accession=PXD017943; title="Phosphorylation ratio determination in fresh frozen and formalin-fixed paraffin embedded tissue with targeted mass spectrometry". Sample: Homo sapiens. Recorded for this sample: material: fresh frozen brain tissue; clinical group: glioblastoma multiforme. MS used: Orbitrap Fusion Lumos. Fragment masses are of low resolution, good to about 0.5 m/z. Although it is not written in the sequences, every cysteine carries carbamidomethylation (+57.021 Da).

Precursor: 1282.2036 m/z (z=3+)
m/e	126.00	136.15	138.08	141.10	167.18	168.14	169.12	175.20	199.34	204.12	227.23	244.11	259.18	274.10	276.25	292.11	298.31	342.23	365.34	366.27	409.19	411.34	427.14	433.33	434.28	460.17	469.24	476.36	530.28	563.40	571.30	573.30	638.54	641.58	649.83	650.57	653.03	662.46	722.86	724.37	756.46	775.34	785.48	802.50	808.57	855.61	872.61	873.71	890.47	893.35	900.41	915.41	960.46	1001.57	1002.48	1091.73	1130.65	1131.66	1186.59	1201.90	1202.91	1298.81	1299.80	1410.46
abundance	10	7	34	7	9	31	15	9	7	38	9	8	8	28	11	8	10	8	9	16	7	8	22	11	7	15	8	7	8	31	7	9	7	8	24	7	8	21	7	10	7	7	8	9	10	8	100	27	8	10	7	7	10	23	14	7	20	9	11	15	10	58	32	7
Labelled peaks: none
Proposed sequence: not identified